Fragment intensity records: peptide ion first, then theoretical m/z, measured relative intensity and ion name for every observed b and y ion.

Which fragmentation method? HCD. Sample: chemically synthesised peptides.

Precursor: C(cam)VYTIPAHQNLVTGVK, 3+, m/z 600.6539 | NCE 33
147.113   0.15 (y1)
152.105   0.01 (y3 2+)
246.181   0.03 (y2)
260.106   0.33 (b2)
303.203   0.05 (y3)
404.250   0.13 (y4)
423.170   0.06 (b3)
498.285   0.34 (y9 2+)
503.319   0.03 (y5)
524.217   0.02 (b4)
533.804   0.08 (y10 2+)
582.330   1.00 (y11 2+)
616.403   0.03 (y6)
638.872   0.15 (y12 2+)
689.396   0.06 (y13 2+)
730.446   0.11 (y7)
770.928   0.15 (y14 2+)
820.462   0.01 (y15 2+)
858.504   0.17 (y8)
995.563   0.14 (y9)
1066.600   0.08 (y10)
1163.653   0.57 (y11)
1276.737   0.02 (y12)
1377.785   0.01 (y13)

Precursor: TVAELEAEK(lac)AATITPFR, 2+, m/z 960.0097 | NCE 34
175.119   0.30 (y1)
201.123   0.41 (b2)
272.160   0.28 (b3)
322.187   0.02 (y2)
401.203   0.35 (b4)
419.240   0.54 (y3)
514.287   0.07 (b5)
520.288   0.73 (y4)
633.372   0.13 (y5)
643.330   0.07 (b6)
714.367   0.08 (b7)
734.420   0.46 (y6)
805.457   0.56 (y7)
824.433   0.02 (y14 2+)
843.409   0.10 (b8)
876.494   0.68 (y8)
1043.526   0.04 (b9)
1076.610   0.62 (y9)
1205.652   0.60 (y10)
1276.690   1.00 (y11)
1405.732   0.64 (y12)
1500.779   0.02 (b14)
1518.816   0.36 (y13)
1647.859   0.09 (y14)
1718.896   0.12 (y15)

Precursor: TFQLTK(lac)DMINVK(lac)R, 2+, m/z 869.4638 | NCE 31
175.119   0.61 (y1)
249.123   0.30 (b2)
375.235   0.35 (y2)
377.182   0.77 (b3)
396.219   0.02 (b6 2+)
474.303   0.22 (y3)
490.266   0.20 (b4)
574.311   0.06 (y8 2+)
575.794   0.02 (b9 2+)
588.346   0.49 (y4)
591.314   0.06 (b5)
624.834   0.04 (y9 2+)
632.816   0.02 (b10 2+)
681.376   0.06 (y10 2+)
701.430   0.23 (y5)
745.406   0.01 (y11 2+)
791.430   0.04 (b6)
832.471   0.45 (y6)
906.457   0.02 (b7)
947.498   0.64 (y7)
1037.497   0.02 (b8)
1147.614   0.65 (y8)
1150.581   0.01 (b9)
1248.662   1.00 (y9)
1361.746   0.41 (y10)
1489.804   0.06 (y11)

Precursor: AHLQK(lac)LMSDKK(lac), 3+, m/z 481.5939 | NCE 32
105.055   0.02 (b2 2+)
110.071   0.34 (y1 2+)
209.103   0.35 (b2)
219.134   0.23 (y1)
275.148   0.05 (y4 2+)
322.187   0.29 (b3)
325.685   0.51 (b5 2+)
347.229   0.85 (y2)
382.227   0.03 (b6 2+)
397.210   0.01 (y6 2+)
447.747   0.02 (b7 2+)
450.246   0.27 (b4)
462.256   0.13 (y3)
549.288   1.00 (y4)
561.297   0.04 (y8 2+)
617.839   0.02 (y9 2+)
650.362   0.88 (b5)
680.328   0.95 (y5)
763.446   0.35 (b6)
793.412   0.16 (y6)
894.487   0.01 (b7)

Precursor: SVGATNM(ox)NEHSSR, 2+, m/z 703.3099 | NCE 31
175.119   1.00 (y1)
187.108   0.36 (b2)
244.129   0.63 (b3)
262.151   0.29 (y2)
315.166   0.42 (b4)
349.183   0.28 (y3)
416.214   0.34 (b5)
486.242   0.67 (y4)
529.222   0.40 (b10 2+)
546.230   0.31 (y9 2+)
610.260   0.14 (y11 2+)
615.284   0.32 (y5)
729.327   0.28 (y6)
876.363   0.33 (y7)
1091.453   0.66 (y9)

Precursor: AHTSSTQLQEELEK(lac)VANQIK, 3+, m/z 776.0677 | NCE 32
147.113   0.63 (y1)
209.103   0.10 (b2)
260.197   1.00 (y2)
310.151   0.01 (b3)
388.255   0.05 (y3)
397.183   0.02 (b4)
413.706   0.06 (b8 2+)
436.764   0.05 (y7 2+)
477.736   0.04 (b9 2+)
484.215   0.03 (b5)
502.298   0.21 (y4)
542.257   0.04 (b10 2+)
557.827   0.01 (y9 2+)
573.336   0.35 (y5)
585.263   0.05 (b6)
606.778   0.01 (b11 2+)
663.320   0.05 (b12 2+)
672.404   0.28 (y6)
686.870   0.01 (y11 2+)
713.321   0.20 (b7)
727.842   0.01 (b13 2+)
807.441   0.01 (y13 2+)
826.405   0.12 (b8)
872.520   0.18 (y7)
877.434   0.01 (b15 2+)
954.464   0.07 (b9)
969.974   0.02 (b17 2+)
1001.563   0.14 (y8)
1034.003   0.05 (b18 2+)
1059.550   0.02 (y18 2+)
1083.506   0.05 (b10)
1114.647   0.07 (y9)
1212.549   0.09 (b11)
1243.689   0.06 (y10)
1325.633   0.02 (b12)
1372.732   0.03 (y11)
1454.676   0.06 (b13)
1500.790   0.01 (y12)
1654.792   0.01 (b14)

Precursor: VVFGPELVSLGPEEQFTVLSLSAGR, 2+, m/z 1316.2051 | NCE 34
390.210   0.21 (y4)
590.326   0.19 (y6)
703.410   0.24 (y7)
742.413   0.16 (b7)
1178.653   0.20 (y11)
1307.695   0.15 (y12)
1533.791   0.59 (y14)
1590.812   1.00 (y15)
1703.896   0.20 (y16)
1790.928   0.40 (y17)
1889.997   0.13 (y18)

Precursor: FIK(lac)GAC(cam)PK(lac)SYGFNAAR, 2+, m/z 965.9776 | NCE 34
175.119   0.31 (y1)
261.160   0.06 (b2)
317.193   0.06 (y3)
431.236   0.04 (y4)
461.276   0.14 (b3)
518.297   0.03 (b4)
523.771   0.05 (b8 2+)
589.334   0.04 (b5)
591.799   0.06 (y10 2+)
635.326   0.22 (y6)
798.389   0.09 (y7)
885.421   0.22 (y8)
1085.537   0.12 (y9)
1182.590   1.00 (y10)
1470.679   0.15 (y13)

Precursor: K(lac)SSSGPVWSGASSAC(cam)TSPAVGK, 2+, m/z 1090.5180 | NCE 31
147.113   0.23 (y1)
204.134   0.43 (y2)
288.155   0.24 (b2)
303.203   0.24 (y3)
374.240   0.10 (y4)
375.187   0.31 (b3)
462.219   0.13 (b4)
471.293   1.00 (y5)
519.241   0.14 (b5)
558.325   0.24 (y6)
616.294   0.01 (b6)
659.372   0.22 (y7)
715.362   0.41 (b7)
859.912   0.17 (y18 2+)
901.441   0.15 (b8)
977.472   0.08 (y10)
988.473   0.19 (b9)
1064.504   0.03 (y11)
1116.532   0.11 (b11)
1192.563   0.05 (y13)
1718.817   0.12 (y18)
2033.923   0.07 (b21)

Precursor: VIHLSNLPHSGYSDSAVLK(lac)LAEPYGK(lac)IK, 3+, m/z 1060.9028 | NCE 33
147.113   0.06 (y1)
213.160   0.04 (b2)
260.197   0.06 (y2)
350.219   0.44 (b3)
460.313   0.06 (y3)
463.303   0.11 (b4)
517.334   0.16 (y4)
550.335   0.05 (b5)
659.849   0.06 (b12 2+)
664.378   0.07 (b6)
680.398   0.07 (y5)
760.878   0.09 (b14 2+)
777.451   1.00 (y6)
777.462   1.00 (b7)
804.394   0.12 (b15 2+)
839.913   0.40 (b16 2+)
888.493   0.16 (y15 2+)
889.447   0.36 (b17 2+)
906.493   0.29 (y7)
945.989   0.13 (b18 2+)
977.530   0.66 (y8)
1011.573   0.07 (b9)
1046.047   0.09 (b19 2+)
1090.614   0.50 (y9)
1102.589   0.04 (b20 2+)
1202.623   0.05 (y21 2+)
1202.629   0.05 (b22 2+)
1290.730   0.32 (y10)
1318.690   0.03 (b12)
1403.814   0.22 (y11)
1502.883   0.06 (y12)
1520.749   0.06 (b14)
1678.818   0.06 (b16)
1777.887   0.04 (b17)
1890.971   0.07 (b18)

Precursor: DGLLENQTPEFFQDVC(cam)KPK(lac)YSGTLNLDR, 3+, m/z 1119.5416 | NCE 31
173.056   0.12 (b2)
175.119   0.37 (y1)
286.140   1.00 (b3)
399.224   0.26 (b4)
517.273   0.06 (y4)
528.266   0.16 (b5)
630.357   0.02 (y5)
642.309   0.09 (b6)
668.349   0.06 (y11 2+)
731.405   0.01 (y6)
770.368   0.07 (b7)
871.416   0.08 (b8)
875.458   0.06 (y8)
1038.521   0.07 (y9)
1130.557   0.04 (y18 2+)
1160.052   0.09 (b19 2+)
1238.638   0.02 (y10)
1244.579   0.50 (b11)
1335.690   0.23 (y11)
1358.158   0.05 (y22 2+)
1519.706   0.01 (b13)